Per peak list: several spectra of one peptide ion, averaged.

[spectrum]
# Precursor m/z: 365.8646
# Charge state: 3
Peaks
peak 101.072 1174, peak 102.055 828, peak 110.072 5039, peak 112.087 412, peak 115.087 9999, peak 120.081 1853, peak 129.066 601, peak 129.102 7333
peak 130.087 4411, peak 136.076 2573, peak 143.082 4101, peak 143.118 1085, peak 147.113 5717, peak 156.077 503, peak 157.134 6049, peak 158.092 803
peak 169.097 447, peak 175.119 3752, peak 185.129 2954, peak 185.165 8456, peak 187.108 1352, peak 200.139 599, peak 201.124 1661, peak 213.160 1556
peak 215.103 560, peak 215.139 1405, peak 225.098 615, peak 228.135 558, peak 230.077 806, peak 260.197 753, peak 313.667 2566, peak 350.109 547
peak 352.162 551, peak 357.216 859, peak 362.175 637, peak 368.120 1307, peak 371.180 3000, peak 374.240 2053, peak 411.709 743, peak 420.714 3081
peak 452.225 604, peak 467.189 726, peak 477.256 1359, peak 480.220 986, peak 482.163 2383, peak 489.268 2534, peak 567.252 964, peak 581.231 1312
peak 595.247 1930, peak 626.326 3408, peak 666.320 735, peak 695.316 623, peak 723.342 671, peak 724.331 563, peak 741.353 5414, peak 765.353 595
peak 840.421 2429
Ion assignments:
y1 +K 147.11
y2 +I 260.20
y3 +N 374.24
y4 +D 489.27
y5 +H 626.33
y5^2+ 313.67
y6 +D 741.35
y6^2+ 371.18
y7 +V 840.42
y7^2+ 420.71
y8^2+ +L 477.26
b2 +AA 143.08
y1-18 129.10
y1-17 130.09
y3-17 357.22
y6-18 723.34
y6-17 724.33
y6-18^2+ 362.18
y7-18^2+ 411.71
a2 115.09
internal AL-28 157.13
internal AL 185.13
internal LV-28 185.17
internal VD-28 187.11
internal NI-28 200.14
internal LV 213.16
internal VD 215.10
internal NI 228.14
internal DN 230.08
internal VDH 352.16
internal DHD 368.12
internal VDHD 467.19
internal HDNI 480.22
internal DHDN 482.16
imm(H) 110.07
Candidate: AALVDHDNIK
Confidence: 99%
Modified residues: none; Intensity explained: 79%; Species: Escherichia coli; Order not shown by the fragments: none

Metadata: Sample origin: Escherichia coli. Note that fragmentation was by HCD.